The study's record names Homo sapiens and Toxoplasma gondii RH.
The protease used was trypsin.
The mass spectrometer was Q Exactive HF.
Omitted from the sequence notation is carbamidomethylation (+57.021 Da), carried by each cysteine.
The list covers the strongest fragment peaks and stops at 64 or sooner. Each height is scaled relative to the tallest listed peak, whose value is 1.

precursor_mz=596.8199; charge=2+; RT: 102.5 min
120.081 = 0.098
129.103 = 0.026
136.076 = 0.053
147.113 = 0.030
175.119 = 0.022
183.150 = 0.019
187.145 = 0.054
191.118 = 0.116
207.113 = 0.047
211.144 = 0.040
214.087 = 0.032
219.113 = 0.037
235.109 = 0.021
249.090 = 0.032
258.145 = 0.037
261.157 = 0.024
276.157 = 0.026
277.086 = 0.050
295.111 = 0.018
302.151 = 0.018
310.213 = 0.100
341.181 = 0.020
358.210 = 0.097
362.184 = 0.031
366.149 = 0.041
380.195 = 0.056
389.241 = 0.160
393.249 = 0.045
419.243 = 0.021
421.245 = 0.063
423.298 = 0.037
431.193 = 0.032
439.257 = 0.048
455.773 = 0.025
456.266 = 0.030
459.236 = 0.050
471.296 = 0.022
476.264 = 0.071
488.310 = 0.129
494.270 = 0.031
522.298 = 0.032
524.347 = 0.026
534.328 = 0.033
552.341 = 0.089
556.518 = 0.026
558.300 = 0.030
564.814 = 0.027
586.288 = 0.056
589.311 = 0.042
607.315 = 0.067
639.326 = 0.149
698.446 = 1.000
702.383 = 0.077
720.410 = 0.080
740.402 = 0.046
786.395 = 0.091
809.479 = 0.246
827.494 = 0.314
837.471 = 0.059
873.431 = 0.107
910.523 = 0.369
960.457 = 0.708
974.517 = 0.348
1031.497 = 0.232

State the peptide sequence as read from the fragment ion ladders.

Precursor record: m/z 596.8199 | charge 2+ | neutral mass 1191.625 Da.

y ladder from the C-terminus, baseline water + proton = 19.018:
y1 147.113: +128.095 = K
y2 276.157: +129.044 = E
y3 389.241: +113.084 = L/I
y4 488.310: +99.069 = V
y6 698.446: +210.136 = a mass that would fit L/I + P
y7 827.494: +129.048 = E
y8 974.517: +147.023 = M(+15.99)
Step from the last y ion to MH+: 218.12 = a mass that would fit A + F

The b ions, taken from the N-terminus, build up from a proton (1.007):
b2 219.113: +218.106 = a mass that would fit A + F
b3 366.149: +147.036 = M(+15.99)

From these steps alone: {218.106}M[+15.9949]E{210.136}VLEK. L stands for leucine or isoleucine, which have the same mass.

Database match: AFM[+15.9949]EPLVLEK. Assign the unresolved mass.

218.106: AF, 218.106 by calculation
210.136: PL, 210.137 by calculation
The peptide's calculated mass is 1191.621 Da.

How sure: 99%
Marked peaks: 147.113 y1 | 276.157 y2 | 389.241 y3 | 488.310 y4 | 698.446 y6 | 827.494 y7 | 974.517 y8 | 219.113 b2 | 366.149 b3 | 129.103 y1-H2O | 258.145 y2-H2O | 809.479 y7-H2O | 910.523 y8-CH4SO | 302.151 b3-CH4SO | 431.193 b4-CH4SO | 740.402 b7-CH4SO | 786.395 b7-H2O | 191.118 a2 | 183.150 internal-PL-CO | 211.144 internal-PL | 249.090 internal-M[+15.9949]E-CO | 277.086 internal-M[+15.9949]E | 295.111 internal-FM[+15.9949] | 310.213 internal-PLV | 423.298 internal-PLVL | 439.257 internal-EPLV | 552.341 internal-PLVLE | 120.081 immonium F
Probably co-isolated: YASSFYGPFR/2 at m/z 597.78, with 175.119 y1 | 235.109 b2 | 419.243 y3 | 476.264 y4 | 639.326 y5 | 873.431 y7 | 960.457 y8 | 1031.497 y9